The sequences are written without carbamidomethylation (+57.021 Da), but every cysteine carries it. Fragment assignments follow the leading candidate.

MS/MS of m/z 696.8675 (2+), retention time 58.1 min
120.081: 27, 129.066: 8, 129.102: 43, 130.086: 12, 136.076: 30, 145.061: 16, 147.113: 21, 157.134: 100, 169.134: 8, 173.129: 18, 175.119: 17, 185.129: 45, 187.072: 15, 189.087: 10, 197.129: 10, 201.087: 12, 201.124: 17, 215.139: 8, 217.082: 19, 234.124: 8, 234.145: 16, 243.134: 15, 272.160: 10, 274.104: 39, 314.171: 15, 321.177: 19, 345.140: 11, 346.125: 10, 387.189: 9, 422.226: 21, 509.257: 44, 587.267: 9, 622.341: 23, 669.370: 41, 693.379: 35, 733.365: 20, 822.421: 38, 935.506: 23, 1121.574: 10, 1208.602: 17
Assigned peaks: 147.113 y1, 234.145 y2, 321.177 y3, 422.226 y4, 509.257 y5, 622.341 y6, 693.379 y7, 822.421 y8, 935.506 y9, 1121.574 y11, 1208.602 y12, 185.129 b2, 272.160 b3, 129.102 y1-H2O, 130.086 y1-NH3, 157.134 a2, 145.061 int SG, 173.129 int LS-CO, 187.072 int GE, 189.087 int ST, 201.087 int EA, 201.124 int LS, 215.139 int EI-CO, 243.134 int EI, 274.104 int SGE, 314.171 int IEA, 387.189 int LSGE
Top hit: ALSGEIEALSTSSK
Confidence: 0.99
Modifications: none
Elemental formula: C58H101N15O24
Calculated mass: 1391.7144 Da
Intensity explained: 75%
Backbone bonds with an ion: 11 of 13
Protein's organism: Treponema denticola
Precursor neutral mass: 1391.720 Da
Order taken from the database: A1-L2, G4-E5

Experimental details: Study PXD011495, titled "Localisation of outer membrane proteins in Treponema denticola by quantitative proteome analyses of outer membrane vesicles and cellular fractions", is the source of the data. The analysed material came from Treponema denticola ATCC 35405. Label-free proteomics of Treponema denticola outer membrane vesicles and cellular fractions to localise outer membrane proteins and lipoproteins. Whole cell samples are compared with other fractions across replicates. Sample details: strain: ATCC 35405. The protein sample was treated with trypsin for digestion. Acquired on Q Exactive with HCD.